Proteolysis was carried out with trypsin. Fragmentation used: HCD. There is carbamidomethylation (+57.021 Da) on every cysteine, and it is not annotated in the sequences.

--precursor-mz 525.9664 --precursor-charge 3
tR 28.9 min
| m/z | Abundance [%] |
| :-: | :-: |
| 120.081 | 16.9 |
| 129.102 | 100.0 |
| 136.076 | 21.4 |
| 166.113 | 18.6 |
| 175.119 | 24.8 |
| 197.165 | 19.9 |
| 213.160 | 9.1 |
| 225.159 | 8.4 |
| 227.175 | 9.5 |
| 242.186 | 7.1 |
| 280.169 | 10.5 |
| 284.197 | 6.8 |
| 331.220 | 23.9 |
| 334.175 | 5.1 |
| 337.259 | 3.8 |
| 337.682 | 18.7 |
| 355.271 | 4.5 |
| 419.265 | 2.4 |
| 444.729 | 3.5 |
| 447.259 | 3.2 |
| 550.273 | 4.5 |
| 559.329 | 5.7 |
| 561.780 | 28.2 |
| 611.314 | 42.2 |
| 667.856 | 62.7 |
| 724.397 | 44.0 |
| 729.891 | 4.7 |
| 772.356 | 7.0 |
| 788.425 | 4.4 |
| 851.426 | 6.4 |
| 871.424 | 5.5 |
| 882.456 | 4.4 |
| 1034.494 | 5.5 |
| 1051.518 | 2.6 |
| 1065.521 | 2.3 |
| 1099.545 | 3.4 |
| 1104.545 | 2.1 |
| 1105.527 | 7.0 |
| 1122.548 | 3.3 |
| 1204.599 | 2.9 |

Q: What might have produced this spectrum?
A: KLIVAYVDDLDRR
Probability correct: 99%

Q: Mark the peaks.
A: 667.856 [y11 2+], 724.397 [y12 2+], 611.314 [y10 2+], 561.780 [y9 2+], 175.119 [y1], 331.220 [y2], 136.076 [Imm-Y], 337.682 [y5 2+], 166.113 [y2 2+], 280.169 [y4 2+], 227.175 [int(LI)], 213.160 [int(IV)], 225.159 [b2-NH3], 242.186 [b2], 772.356 [y6-NH3], 1105.527 [y9-NH3], 284.197 [int(IVA)], 559.329 [y4], 1034.494 [y8-NH3], 871.424 [y7-NH3], 334.175 [int(VAY)], 355.271 [b3], 337.259 [b3-H2O], 444.729 [y7 2+], 1122.548 [y9], 447.259 [int(IVAY)], 1204.599 [y10-NH3], 1051.518 [y8], 1104.545 [y9-H2O]

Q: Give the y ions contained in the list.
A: y1, y2, y4, y5, y7, y8, y9, y10, y11 and y12.

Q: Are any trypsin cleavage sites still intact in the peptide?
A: 2 missed, following K1 and R12.

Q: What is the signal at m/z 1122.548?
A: m/z 1122.548 is assigned as y9, that is, the last 9 residues (AYVDDLDRR), charge 1+.